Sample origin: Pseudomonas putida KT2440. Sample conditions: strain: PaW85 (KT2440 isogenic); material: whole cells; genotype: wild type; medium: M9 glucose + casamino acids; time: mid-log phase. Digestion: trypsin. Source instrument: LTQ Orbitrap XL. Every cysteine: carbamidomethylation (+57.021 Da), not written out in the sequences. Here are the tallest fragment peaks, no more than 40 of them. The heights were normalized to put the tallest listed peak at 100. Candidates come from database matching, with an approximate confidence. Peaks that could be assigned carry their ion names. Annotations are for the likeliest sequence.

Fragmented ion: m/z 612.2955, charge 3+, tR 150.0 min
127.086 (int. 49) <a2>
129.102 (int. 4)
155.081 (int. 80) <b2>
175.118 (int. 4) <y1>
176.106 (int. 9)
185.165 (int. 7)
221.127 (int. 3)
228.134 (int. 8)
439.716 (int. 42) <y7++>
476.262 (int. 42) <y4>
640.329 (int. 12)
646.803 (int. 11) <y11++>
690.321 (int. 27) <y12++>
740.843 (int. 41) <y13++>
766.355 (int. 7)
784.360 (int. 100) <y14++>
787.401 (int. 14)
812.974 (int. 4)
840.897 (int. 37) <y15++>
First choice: GPLSTSGIEDMRDGPFR (near certain, 99%)
Modified residues: none; Explained intensity: 86%; Backbone bonds with an ion: 8 of 16; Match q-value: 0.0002; Protein: Dehydrogenase subunit (PP_1661, Q88MB3); Protein positions: 386-402; Neutral mass: 1833.865 Da